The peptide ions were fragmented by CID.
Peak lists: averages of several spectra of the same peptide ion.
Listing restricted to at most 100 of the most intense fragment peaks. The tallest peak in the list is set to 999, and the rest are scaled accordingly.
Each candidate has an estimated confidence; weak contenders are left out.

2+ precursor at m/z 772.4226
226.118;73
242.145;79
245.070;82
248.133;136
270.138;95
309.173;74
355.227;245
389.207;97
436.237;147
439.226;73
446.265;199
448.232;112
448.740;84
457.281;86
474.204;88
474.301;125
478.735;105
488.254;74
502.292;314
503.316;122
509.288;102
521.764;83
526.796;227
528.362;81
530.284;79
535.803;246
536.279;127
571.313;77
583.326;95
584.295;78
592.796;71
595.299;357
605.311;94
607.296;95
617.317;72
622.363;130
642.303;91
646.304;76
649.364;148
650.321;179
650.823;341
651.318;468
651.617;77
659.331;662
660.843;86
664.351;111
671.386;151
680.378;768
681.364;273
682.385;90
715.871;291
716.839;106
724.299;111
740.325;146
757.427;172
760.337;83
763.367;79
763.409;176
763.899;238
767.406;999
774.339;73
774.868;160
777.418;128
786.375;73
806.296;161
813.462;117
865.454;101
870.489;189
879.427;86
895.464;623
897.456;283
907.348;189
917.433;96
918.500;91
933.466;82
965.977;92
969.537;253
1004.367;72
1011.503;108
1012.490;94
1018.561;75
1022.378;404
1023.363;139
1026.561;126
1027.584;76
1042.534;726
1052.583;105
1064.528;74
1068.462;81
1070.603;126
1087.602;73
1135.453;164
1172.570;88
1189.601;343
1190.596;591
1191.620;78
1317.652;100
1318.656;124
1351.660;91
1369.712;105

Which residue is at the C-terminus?
R, arginine.

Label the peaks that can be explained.
446.27 = y4; 583.33 = y5 +H; 680.38 = y6 +P; 767.41 = y7 +S; 895.46 = y8 +Q; 448.23 = y8 2+; 1042.53 = y9 +F; 521.76 = y9 2+; 1189.60 = y10 +F; 595.30 = y10 2+; 1317.65 = y11 +Q; 659.33 = y11 2+; 715.87 = y12 2+ +L; 355.23 = b3 +ILQ; 502.29 = b4 +F; 649.36 = b5 +F; 777.42 = b6 +Q; 1369.71 = b12; 439.23 = y8-H2O 2+; 1172.57 = y10-NH3; 650.32 = y11-H2O 2+; 650.82 = y11-NH3 2+; 474.30 = a4; 763.41 = parent-H2O 2+; 763.90 = parent-NH3 2+; 242.15 = int(LQ); 536.28 = int(LQFF); 448.74 = y8 2+ 13C; 651.32 = y11-NH3 2+ 13C; 1318.66 = y11 13C

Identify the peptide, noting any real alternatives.
ILQFFQSPHASLR
Assignment confidence: firm
Alternative assignments: none

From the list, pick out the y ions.
y4, y5, y6, y7, y8, y9, y10, y11 and y12.